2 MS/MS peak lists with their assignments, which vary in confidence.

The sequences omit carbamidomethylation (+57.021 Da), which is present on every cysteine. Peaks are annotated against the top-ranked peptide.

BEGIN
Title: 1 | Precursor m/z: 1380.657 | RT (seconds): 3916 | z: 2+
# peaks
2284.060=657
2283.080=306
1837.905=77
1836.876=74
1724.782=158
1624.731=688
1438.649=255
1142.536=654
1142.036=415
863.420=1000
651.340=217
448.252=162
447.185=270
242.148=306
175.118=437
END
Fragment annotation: y1 +R (175.118) | y5 (651.340) | y7 +PD (863.420) | y19 (2284.060) | y19^2 (1142.536) | b3 +GLA (242.148) | b15 (1724.782) | internal PYAD (447.185)
Best match: GLAYAPYADLIWCETATPDLEYAR as its M+1 isotope [0.90]
Mods: only the fixed ones; Chemical formula: C126H183N29O39S; Calculated mass: 2758.2949 Da; Backbone bonds with an ion: 6 of 23; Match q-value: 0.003

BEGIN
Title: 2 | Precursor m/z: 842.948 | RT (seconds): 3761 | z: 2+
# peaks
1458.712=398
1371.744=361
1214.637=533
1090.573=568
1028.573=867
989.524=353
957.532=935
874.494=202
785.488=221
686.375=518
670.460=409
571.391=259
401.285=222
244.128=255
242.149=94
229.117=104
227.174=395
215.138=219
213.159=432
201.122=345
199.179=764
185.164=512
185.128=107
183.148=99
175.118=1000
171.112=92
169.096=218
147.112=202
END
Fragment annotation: y1 +R (175.118) | y3 +LL (401.285) | y5 +GL (571.391) | y6 +V (670.460) | y7 +N(+0.98) (785.488) | y9 +GD (957.532) | y10 +A (1028.573) | y12 +GE (1214.637) | b2 +LL (227.174) | a2 (199.179) | internal GL (171.112) | internal LD-CO (201.122) | internal LD (229.117)
Best match: LLDQGEAGDN(+0.98)VGLLLR as its M+1 isotope [0.75] / LLDQ(+0.98)GEAGDN(+0.98)VGLLLR [0.15]

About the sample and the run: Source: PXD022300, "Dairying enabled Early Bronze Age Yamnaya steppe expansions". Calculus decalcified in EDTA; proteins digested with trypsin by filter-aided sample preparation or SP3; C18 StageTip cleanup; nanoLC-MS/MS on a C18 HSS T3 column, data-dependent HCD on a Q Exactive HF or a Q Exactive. Conditions of this sample: organism: Homo sapiens; material: dental calculus (ancient). Protease used: trypsin. Spectrometer: Q Exactive HF.